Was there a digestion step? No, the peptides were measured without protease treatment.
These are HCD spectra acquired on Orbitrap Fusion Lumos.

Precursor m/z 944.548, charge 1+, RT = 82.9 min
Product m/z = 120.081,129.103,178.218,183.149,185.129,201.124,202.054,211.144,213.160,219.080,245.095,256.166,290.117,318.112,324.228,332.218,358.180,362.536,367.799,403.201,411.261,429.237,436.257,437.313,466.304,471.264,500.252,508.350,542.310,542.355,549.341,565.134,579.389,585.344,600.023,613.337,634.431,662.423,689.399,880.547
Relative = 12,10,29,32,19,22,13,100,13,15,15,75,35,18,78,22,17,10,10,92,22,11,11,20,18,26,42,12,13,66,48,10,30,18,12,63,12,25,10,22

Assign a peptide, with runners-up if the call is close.
IAAM[+15.9949]PLISL
Certainty: high, 99%
Lower-ranked matches: n/a

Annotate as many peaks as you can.
b2 185.129, y2-H2O 201.124, b3 256.166, int. AAM[+15.9949] 290.117, int. PLI 324.228, y3 332.218, int. M[+15.9949]PL 358.180, b4 403.201, int. PLIS 411.261, b5-CH4SO 436.257, int. M[+15.9949]PLI 471.264, b5 500.252, y5 542.355, b6-CH4SO 549.341, a6 585.344, b6 613.337, b7-CH4SO 662.423, prec-CH4SO 880.547